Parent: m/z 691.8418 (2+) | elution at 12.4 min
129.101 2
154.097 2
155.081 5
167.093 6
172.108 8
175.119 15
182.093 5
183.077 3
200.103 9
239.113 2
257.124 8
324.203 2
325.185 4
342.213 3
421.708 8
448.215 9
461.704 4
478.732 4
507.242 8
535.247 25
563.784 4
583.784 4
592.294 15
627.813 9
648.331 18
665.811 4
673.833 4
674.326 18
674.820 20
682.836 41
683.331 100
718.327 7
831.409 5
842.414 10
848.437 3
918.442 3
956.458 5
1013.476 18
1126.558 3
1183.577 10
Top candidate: QAGLGNH[Carbamidomethyl]LSGSER
P(correct): 0.90
Molecular formula: C55H91N21O21 | Monoisotopic mass: 1381.6698 Da | Precursor error: -0.6 ppm | Intensity explained: 83% | From protein: Transforming growth factor-beta-induced protein ig-h3 (TGFBI, Q15582) | Protein positions: 397-409 | Taxon: Homo sapiens | Neutral mass: 1381.669 Da | Residues the ladder does not order: G10-E12
Peak assignments: a2+ 172.108, y1+ 175.119, b2-H2O+ 182.093, b2-NH3+ 183.077, b2+ 200.103, b3-H2O+ 239.113, b3+ 257.124, y7++ 421.708, y4+ 448.215, y8++ 478.732, y9++ 507.242, y5+ 535.247, y10++ 563.784, y11-NH3++ 583.784, y11++ 592.294, y12++ 627.813, y6+ 648.331, precursor-H2O++ 682.836, precursor-NH3++ 683.331, b7-NH3+ 718.327, b8-NH3+ 831.409, y7+ 842.414, b8+ 848.437, b9-NH3+ 918.442, y8+ 956.458, y9+ 1013.476, y10+ 1126.558, y11+ 1183.577

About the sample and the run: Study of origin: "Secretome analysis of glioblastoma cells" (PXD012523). The sample was taken from Homo sapiens. The proteins had been digested by trypsin. Peptides were fragmented with HCD and the spectra were recorded on Q Exactive.